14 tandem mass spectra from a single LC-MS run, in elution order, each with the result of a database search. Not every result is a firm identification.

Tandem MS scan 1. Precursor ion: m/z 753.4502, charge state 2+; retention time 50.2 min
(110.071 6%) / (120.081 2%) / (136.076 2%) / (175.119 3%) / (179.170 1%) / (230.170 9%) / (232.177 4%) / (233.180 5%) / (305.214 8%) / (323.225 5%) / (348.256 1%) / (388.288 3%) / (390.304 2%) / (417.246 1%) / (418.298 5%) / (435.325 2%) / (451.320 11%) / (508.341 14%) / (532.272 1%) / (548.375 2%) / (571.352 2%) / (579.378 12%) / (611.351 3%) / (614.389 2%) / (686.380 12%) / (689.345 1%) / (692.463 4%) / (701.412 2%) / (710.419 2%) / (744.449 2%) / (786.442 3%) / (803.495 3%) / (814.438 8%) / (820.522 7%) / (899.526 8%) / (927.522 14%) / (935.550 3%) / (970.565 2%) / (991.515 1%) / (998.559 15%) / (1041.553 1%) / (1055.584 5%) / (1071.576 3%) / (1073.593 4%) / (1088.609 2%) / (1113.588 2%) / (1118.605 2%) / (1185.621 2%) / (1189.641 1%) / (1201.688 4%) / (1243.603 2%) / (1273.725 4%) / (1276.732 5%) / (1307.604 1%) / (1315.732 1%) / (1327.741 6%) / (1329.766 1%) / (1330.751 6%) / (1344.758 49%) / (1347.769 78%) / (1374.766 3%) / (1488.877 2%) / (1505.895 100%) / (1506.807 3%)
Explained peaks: precursor (1505.90), b6 (998.56), b5 (927.52), y2 (508.34), y3 (579.38), b3 (686.38), y1 (451.32), b4 (814.44), a5 (899.53), whole tag (305.21), y5 (820.52), H immonium (110.07), b7 (1055.58), b1 (418.30), y4 (692.46), y5-NH3 (803.50), y7-NH3 (1071.58), a4 (786.44), y6 (935.55), b2 (571.35), a1 (390.30), y7 (1088.61), precursor-H2O 2+ (744.45), a6 (970.57)
Hits:
1. [TMTpro]-LH[Oxidation]DQLAGK[TMTpro], probable, 90%

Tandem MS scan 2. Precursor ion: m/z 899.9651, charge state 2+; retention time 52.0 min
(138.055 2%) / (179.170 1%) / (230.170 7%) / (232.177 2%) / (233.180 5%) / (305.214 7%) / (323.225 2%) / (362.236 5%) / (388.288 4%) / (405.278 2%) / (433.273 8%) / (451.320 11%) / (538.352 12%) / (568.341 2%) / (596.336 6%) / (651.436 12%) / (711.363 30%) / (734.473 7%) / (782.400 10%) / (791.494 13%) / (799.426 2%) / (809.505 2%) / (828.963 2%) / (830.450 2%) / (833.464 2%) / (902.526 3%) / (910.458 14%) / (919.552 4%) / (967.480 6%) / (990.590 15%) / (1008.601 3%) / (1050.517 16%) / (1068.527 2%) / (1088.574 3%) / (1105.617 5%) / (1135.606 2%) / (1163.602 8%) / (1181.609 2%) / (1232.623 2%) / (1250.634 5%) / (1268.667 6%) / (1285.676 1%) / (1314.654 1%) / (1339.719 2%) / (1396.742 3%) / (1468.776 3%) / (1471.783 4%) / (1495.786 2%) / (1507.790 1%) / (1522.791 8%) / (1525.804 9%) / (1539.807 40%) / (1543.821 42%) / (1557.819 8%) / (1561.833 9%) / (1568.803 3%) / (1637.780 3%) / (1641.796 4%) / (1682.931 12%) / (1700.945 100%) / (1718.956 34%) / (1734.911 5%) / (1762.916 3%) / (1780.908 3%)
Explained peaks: b4 (711.36), b8-H3PO4 (1050.52), y7-H3PO4 (990.59), b6 (910.46), y5-H3PO4 (791.49), y2 (538.35), y3 (651.44), y1 (451.32), b5 (782.40), b2 (433.27), b9-H3PO4 (1163.60), y4-H3PO4 (734.47), whole tag (305.21), b7 (967.48), b3 (596.34), b1 (362.24), y8-H3PO4 (1105.62), b10-H3PO4 (1250.63), y6-H3PO4 (919.55), y7 (1088.57), a2 (405.28), a3 (568.34), y10-H3PO4 (1339.72)
Hits:
1. [TMTpro]-GAYDAQGT[Phospho]LSK[TMTpro], confident, 98%

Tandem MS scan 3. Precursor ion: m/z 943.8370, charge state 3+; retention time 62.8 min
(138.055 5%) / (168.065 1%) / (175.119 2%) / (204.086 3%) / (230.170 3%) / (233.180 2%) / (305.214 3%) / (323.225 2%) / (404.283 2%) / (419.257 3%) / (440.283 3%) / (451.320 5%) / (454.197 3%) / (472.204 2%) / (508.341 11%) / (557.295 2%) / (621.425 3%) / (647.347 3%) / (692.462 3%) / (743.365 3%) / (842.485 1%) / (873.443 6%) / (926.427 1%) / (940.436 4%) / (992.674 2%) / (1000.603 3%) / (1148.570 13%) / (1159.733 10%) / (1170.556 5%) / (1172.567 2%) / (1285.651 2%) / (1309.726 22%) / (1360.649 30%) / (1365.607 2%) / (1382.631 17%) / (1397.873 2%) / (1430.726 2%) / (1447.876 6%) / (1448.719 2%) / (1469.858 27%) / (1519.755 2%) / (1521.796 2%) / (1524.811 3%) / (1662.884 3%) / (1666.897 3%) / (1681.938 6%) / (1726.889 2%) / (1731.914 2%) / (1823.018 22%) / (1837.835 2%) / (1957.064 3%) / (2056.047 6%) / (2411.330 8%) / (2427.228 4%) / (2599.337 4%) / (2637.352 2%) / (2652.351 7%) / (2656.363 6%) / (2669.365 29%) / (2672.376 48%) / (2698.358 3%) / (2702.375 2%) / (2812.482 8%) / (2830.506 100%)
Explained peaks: y13 (1360.65), b9 (1469.86), y11 (1148.57), y9 (873.44), b11 (1681.94), whole tag (305.21), b13 (1957.06), y7 (647.35), b4 (992.67), y1 (175.12), b1 (404.28), y18 (1837.84)
Hits:
1. [TMTpro]-VGVK[TMTpro]PVGSDPDFQPELSGAGSR and a sodium ion in place of a proton (+21.982 Da), position not fixed by the fragments, possible, 40%
2. anything else, possible, 60%

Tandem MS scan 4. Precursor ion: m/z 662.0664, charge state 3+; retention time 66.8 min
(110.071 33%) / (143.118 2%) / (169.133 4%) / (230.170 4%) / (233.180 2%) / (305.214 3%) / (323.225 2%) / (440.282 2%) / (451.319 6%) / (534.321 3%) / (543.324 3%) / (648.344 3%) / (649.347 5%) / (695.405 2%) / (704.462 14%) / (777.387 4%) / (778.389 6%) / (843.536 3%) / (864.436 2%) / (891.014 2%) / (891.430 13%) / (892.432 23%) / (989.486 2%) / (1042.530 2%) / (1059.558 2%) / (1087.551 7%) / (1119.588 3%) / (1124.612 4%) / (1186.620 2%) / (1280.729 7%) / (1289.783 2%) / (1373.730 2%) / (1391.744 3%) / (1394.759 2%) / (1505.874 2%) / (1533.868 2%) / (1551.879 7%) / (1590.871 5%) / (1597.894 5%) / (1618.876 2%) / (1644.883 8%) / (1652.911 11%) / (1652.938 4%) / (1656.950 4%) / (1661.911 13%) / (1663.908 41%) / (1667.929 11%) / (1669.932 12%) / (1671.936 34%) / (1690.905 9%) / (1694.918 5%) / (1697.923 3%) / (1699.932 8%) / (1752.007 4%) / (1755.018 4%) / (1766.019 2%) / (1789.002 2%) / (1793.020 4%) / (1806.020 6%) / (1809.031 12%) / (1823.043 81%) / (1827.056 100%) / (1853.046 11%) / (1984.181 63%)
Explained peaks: precursor (1984.18), y4 (704.46), b9 (1280.73), y1 (451.32), whole tag (305.21), y5-NH3 (843.54), b12 (1533.87), b4 (695.41), a12 (1505.87), y9 (1289.78)
Hits:
1. [TMTpro]-GLGYTQSLRPGVK[TMTpro], possible, 50%
2. anything else, possible, 50%

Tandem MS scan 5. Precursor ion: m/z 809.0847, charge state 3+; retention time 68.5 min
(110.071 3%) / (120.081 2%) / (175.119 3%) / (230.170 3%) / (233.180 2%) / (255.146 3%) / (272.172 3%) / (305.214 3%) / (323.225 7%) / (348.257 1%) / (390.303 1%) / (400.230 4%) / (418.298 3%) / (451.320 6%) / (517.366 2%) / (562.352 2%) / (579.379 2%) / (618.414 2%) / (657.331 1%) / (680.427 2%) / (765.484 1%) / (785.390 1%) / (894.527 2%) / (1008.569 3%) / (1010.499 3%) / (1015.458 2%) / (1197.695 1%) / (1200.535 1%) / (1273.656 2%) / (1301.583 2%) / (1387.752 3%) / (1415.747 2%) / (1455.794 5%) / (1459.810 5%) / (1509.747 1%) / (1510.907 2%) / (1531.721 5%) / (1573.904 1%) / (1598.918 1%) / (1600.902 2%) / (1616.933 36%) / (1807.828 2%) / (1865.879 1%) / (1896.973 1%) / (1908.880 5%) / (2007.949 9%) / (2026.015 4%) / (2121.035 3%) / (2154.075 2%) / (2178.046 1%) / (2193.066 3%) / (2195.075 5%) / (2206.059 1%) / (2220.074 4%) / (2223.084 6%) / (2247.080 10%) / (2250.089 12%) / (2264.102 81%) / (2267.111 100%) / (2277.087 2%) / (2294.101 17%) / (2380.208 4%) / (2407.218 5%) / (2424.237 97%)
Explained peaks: nothing assigned
Hits: not identified

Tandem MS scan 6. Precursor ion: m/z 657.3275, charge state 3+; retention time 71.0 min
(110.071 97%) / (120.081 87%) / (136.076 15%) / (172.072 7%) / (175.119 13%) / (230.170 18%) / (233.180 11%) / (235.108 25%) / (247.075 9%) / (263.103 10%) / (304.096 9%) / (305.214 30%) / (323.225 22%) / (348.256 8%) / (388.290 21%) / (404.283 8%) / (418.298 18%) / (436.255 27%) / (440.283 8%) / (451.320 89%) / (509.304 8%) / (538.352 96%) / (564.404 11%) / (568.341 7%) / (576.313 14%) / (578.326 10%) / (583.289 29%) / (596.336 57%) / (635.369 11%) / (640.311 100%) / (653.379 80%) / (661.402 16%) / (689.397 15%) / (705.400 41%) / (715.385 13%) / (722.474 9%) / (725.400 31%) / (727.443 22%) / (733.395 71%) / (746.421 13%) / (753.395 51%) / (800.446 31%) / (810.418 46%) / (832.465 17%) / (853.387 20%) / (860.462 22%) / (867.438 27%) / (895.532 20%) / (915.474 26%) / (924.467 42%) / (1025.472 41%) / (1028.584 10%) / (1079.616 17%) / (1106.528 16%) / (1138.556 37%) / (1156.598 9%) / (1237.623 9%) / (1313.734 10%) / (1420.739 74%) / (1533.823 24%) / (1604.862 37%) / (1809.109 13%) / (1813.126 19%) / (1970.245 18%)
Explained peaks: b3 (640.31), y2 (538.35), y1 (451.32), F immonium (120.08), y3 (653.38), b4 (753.40), b5 (810.42), b7 (924.47), y4 (800.45), a4 (725.40), whole tag (305.21), b2 (583.29), b1 (436.26), b6 (867.44), y5 (915.47), internal DF-CO (235.11), b7-CH4SO (860.46), b9-CH4SO (1106.53), b4-CH4SO (689.40), b3-CH4SO (576.31), b5-CH4SO (746.42), y3-H2O (635.37), internal DF (263.10), internal GMD (304.10), internal MD (247.08), internal GGG (172.07)
Hits:
1. [TMTpro]-MM[Oxidation]GLGGGMDFDSK[TMTpro], confident, 98%

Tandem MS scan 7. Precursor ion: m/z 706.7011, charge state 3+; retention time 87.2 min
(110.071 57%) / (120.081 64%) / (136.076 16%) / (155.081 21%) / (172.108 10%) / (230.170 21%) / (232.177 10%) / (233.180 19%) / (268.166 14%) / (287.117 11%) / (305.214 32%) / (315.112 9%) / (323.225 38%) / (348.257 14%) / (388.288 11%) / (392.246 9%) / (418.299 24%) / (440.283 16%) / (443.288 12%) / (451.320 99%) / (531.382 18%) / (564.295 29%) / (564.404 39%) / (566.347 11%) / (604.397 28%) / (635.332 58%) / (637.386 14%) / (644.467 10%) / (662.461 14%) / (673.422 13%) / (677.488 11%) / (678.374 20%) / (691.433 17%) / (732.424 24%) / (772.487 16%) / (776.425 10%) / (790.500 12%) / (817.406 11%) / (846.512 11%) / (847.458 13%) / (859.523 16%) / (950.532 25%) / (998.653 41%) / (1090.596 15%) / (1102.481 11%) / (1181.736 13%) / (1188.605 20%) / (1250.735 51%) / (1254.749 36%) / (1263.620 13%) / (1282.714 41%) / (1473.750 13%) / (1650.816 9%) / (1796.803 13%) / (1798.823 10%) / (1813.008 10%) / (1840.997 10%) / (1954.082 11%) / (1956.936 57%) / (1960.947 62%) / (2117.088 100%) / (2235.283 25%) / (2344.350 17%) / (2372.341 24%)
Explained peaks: y1 (451.32), whole tag (305.21), y7 (1188.61), a1 (440.28), Y immonium (136.08), b8 (1263.62), b4 (817.41), y11 (1650.82)
Hits:
1. [TMTpro]-YGYEIPVDMLC[Carbamidomethyl]K[TMTpro] plus a sodium ion in place of a proton (+21.982 Da), site not determined, unlikely, 30%
2. anything else, likely, 70%

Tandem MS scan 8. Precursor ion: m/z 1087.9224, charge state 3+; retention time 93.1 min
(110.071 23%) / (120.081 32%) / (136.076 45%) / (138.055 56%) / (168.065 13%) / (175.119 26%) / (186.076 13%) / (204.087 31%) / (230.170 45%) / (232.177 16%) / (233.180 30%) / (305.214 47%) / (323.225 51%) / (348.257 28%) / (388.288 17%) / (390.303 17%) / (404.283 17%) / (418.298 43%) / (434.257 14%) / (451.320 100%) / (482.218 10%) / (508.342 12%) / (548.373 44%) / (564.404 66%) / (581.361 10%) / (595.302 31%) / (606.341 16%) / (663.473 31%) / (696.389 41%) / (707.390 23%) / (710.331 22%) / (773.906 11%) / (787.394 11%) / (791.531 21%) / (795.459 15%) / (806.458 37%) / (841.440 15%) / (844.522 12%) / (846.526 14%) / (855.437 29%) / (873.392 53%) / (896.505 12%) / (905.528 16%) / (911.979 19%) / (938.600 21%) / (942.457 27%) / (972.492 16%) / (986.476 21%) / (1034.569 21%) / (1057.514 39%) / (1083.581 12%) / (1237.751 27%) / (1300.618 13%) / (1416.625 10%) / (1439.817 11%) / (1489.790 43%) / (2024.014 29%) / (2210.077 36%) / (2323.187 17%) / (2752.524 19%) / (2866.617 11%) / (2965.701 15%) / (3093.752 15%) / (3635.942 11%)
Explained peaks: y1 (451.32), y2 (564.40), whole tag (305.21), Y immonium (136.08), b7 (1489.79), b1 (418.30), b3 (696.39), F immonium (120.08), y3 (663.47), b9 2+ (855.44), b5 (942.46), y8 (1237.75), y4 (791.53), y5 (938.60), b10 2+ (911.98), a1 (390.30), b8 2+ (773.91), y10 (1439.82), b2 (581.36)
Hits:
1. [TMTpro]-IYDMDK[TMTpro]DGYISN[Deamidated]GELFQVLK[TMTpro], probable, 95%

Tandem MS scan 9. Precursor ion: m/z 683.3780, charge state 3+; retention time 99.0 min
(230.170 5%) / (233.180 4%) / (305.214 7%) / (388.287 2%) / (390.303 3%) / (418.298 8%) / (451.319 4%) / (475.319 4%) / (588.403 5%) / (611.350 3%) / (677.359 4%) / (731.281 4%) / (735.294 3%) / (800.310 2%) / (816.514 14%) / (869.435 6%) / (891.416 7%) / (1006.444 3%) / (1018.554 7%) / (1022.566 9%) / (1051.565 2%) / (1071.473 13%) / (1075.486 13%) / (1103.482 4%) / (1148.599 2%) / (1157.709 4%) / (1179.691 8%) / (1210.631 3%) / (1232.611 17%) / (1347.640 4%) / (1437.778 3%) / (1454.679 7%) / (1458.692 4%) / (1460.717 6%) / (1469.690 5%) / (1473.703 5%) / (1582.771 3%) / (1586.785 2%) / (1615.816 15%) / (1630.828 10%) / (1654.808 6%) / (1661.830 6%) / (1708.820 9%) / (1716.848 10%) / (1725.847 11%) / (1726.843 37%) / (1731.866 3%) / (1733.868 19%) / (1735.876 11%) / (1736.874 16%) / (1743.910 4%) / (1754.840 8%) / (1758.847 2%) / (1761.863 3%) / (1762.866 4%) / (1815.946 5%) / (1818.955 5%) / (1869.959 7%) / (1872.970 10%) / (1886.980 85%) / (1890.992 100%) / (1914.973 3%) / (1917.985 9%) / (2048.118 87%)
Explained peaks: precursor (2048.12), y7 (1232.61), b5 (816.51), y11 (1630.83), b8 (1179.69), b1 (418.30), whole tag (305.21), y9 (1460.72), y4 (869.44), b3 (588.40), b2 (475.32), y1 (451.32), y8 (1347.64), y5 (1006.44), y2 (611.35), a1 (390.30), b10 (1437.78)
Hits:
1. [TMTpro]-LGILDLLDEEC[Carbamidomethyl]K[TMTpro] with a sodium ion in place of a proton (+21.982 Da) (unlocalised), possible, 40%
2. anything else, possible, 60%

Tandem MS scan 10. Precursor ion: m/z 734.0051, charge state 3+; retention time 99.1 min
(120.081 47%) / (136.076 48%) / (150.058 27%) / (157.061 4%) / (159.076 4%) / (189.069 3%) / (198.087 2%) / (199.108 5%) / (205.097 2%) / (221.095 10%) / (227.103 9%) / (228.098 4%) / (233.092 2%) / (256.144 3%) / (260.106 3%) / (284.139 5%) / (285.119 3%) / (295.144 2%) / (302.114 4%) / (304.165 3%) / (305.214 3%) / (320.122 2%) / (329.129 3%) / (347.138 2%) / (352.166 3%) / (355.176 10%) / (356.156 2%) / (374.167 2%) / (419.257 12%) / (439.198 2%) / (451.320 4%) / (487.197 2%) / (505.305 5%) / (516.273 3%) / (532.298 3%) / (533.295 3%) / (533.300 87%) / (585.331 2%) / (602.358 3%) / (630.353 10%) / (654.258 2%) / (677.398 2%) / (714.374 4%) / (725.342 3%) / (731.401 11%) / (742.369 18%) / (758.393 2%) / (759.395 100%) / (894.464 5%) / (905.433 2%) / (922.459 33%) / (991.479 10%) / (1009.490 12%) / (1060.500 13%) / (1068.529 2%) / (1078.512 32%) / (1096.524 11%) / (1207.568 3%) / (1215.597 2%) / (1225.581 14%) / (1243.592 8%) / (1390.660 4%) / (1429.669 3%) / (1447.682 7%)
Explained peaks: b4 (759.40), b2 (533.30), Y immonium (136.08), F immonium (120.08), b5 (922.46), b7-H2O (1078.51), y1 (150.06), b4-NH3 (742.37), b8-H2O (1225.58), b6 (1009.49), b1 (419.26), b7 (1096.52), a4 (731.40), b6-H2O (991.48), b3 (630.35), y2 (221.10), internal PE (227.10), b8 (1243.59), b10 (1447.68), a5 (894.46), internal PE-CO (199.11), a2 (505.31), internal AS (159.08), b9 (1390.66), internal MG (189.07), internal MGA (260.11), internal FFG (352.17), a3 (602.36), b2-NH3 (516.27), whole tag (305.21), b10-H2O (1429.67), internal FGV (304.17), internal FG (205.10), internal FF (295.14), internal MGAS (347.14), b5-NH3 (905.43), a7 (1068.53), internal SFFG (439.20), a8 (1215.60), y7 (654.26)
Hits:
1. [TMTpro]-NNPEYSSFFGVMGASSAM, confident, 99%

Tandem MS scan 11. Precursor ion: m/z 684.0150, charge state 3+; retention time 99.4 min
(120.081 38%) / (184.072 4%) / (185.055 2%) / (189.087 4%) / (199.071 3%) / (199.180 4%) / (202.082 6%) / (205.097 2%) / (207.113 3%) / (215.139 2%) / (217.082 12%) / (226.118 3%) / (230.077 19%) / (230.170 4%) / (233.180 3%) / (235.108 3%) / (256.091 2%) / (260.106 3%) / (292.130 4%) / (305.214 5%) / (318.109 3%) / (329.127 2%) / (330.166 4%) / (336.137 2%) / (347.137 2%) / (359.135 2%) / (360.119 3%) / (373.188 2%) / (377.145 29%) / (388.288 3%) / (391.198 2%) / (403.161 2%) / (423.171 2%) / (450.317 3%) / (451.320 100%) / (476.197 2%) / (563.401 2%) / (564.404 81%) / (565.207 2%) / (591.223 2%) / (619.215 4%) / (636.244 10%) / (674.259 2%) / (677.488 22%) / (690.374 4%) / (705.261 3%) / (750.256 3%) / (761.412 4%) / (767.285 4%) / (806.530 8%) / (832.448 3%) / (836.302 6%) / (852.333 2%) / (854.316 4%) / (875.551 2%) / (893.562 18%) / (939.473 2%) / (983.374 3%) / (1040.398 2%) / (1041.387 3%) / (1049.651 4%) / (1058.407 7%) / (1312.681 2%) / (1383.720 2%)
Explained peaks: y1 (451.32), y2 (564.40), F immonium (120.08), b3 (377.15), y3 (677.49), b2 (230.08), y5 (893.56), internal SE (217.08), b6 (636.24), y4 (806.53), b10 (1058.41), b8-H2O (836.30), a2 (202.08), whole tag (305.21), b6-NH3 (619.22), y7 (1049.65), internal SFG (292.13), b8 (854.32), internal SEL (330.17), internal SE-CO (189.09), b7 (767.29), internal SE-H2O (199.07), b3-NH3 (360.12), b9-H2O (983.37), internal SF (235.11), b10-NH3 (1041.39), internal MGA (260.11), internal SF-CO (207.11), b7-NH3 (750.26), internal SFGV (391.20), internal GAMS (347.14), b3-H2O (359.14), y5-H2O (875.55), internal FMG (336.14), internal MSFG (423.17), internal FG (205.10), b5 (565.21), b10-H2O (1040.40)
Hits:
1. NDFMGAMSFGVSELLK[TMTpro], confident, 99%

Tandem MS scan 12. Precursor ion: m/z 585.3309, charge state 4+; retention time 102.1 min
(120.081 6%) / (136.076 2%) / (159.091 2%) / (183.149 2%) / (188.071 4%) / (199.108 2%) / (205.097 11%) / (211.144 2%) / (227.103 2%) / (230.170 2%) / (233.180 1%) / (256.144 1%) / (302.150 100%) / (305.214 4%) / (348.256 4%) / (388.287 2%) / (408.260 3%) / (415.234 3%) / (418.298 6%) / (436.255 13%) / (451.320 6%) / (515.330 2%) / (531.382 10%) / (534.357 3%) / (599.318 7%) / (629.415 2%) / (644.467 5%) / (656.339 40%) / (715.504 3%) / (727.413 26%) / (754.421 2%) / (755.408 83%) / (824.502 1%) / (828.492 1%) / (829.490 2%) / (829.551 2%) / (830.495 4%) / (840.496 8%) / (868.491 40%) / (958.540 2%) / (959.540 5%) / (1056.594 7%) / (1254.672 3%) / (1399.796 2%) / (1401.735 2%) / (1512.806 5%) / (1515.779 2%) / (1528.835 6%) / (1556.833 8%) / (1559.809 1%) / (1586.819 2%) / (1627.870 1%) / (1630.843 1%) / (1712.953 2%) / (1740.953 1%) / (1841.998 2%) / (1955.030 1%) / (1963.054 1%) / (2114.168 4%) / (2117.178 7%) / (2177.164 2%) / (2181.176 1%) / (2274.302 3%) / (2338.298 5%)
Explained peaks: b2 (531.38), b11 (1556.83), F immonium (120.08), b1 (418.30), y1 (451.32), a11 (1528.84), precursor (2338.30), b3 (644.47), whole tag (305.21), y2-CH4SO (534.36), b4 (715.50), b5 (829.55), a13 (1712.95), y11-CH4SO (1559.81), b12 (1627.87), b13 (1740.95), y12-CH4SO (1630.84)
Hits:
1. [TMTpro]-ILLANFLAQTEALM[Oxidation]K[TMTpro] plus a calcium ion in place of two protons (+37.947 Da), site not determined, possible, 40%
2. anything else, possible, 60%

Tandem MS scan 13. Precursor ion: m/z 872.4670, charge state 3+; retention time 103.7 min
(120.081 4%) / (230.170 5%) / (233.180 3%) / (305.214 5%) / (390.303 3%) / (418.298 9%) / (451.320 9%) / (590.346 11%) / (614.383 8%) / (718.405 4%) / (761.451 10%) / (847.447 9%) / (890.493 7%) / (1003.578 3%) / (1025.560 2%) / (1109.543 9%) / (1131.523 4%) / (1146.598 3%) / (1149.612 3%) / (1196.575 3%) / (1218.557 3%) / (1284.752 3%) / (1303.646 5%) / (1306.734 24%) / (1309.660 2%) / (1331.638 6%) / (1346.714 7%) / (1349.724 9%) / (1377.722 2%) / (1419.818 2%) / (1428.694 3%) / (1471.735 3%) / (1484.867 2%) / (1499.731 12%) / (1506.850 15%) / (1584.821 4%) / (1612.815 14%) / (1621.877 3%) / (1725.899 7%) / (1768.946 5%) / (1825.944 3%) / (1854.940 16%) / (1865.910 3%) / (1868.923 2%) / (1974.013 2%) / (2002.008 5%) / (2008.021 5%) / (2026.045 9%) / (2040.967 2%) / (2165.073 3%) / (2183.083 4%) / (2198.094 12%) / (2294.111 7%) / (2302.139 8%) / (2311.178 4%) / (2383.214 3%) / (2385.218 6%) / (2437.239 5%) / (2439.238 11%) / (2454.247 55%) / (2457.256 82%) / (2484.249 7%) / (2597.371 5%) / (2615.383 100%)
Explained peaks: precursor (2615.38), b14 (1854.94), b12 (1612.82), y16 (2198.09), b11 (1499.73), b3 (590.35), y3 (761.45), y1 (451.32), b5 (847.45), y14 (2026.05), b1 (418.30), y2 (614.38), y4 (890.49), b13 (1725.90), b9 (1331.64), a9 (1303.65), b15 (2002.01), whole tag (305.21), y14-H2O (2008.02), y12 (1768.95), b7 (1131.52), a12 (1584.82), F immonium (120.08), b4 (718.41), y8 (1284.75), a1 (390.30), b10 (1428.69), a11 (1471.74), b16 (2165.07), y11 (1621.88), b8 (1218.56), y5 (1003.58), y10 (1484.87), a15 (1974.01)
Hits:
1. [TMTpro]-IGDQEFDSLPALLEFYK[TMTpro] + a sodium ion in place of a proton (+21.982 Da) (site open), probable, 90%

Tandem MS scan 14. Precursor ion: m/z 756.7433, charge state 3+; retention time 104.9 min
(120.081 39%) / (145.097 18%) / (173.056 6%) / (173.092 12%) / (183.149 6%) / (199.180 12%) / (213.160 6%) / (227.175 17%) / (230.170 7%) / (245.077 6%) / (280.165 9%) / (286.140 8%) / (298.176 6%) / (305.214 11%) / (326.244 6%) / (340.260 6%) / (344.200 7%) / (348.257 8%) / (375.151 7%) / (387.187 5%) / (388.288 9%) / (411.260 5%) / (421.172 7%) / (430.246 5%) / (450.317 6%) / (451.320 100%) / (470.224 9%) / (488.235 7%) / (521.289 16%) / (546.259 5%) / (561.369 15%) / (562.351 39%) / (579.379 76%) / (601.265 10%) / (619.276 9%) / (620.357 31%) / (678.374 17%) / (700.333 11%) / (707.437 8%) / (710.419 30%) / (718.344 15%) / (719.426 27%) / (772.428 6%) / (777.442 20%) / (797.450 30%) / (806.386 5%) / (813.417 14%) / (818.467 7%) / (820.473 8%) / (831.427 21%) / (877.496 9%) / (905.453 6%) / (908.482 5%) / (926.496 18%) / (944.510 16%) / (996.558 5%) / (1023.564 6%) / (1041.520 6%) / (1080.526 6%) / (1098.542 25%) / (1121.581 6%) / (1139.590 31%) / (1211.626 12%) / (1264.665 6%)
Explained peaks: y1 (451.32), y2 (579.38), y2-NH3 (562.35), y4 (797.45), y3 (710.42), y7 (1098.54), b8 (831.43), y5 (926.50), a2 (145.10), internal LL (227.18), b9 (944.51), b7 (718.34), y2-H2O (561.37), b8-H2O (813.42), y8 (1211.63), b2 (173.09), internal LL-CO (199.18), b7-H2O (700.33), whole tag (305.21), b6-H2O (601.27), b5-H2O (470.22), b6 (619.28), internal LGD (286.14), b4 (375.15), b5 (488.24), internal LMV (344.20), y6 (1041.52), internal VLL (326.24), internal LLL (340.26), internal DE (245.08), y7-H2O (1080.53), internal GD (173.06), internal VL (213.16), y5-H2O (908.48), internal ASDL (387.19)
Hits:
1. TASDLMVLLLLGDESMQK[TMTpro], confident, 99%

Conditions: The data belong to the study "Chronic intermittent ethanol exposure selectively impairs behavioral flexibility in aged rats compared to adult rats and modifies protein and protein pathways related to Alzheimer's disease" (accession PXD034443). Biological source: Rattus norvegicus. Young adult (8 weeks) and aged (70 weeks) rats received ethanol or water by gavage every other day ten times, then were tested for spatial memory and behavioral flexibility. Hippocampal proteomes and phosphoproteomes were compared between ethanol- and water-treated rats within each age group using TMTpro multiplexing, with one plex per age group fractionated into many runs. The sample: material: hippocampus; time: aged (70 weeks old at start); tmt mix: ethanol gavage and water gavage rats; fraction: 17. Digestion of the proteins employed trypsin. MS/MS acquired on Q Exactive HF.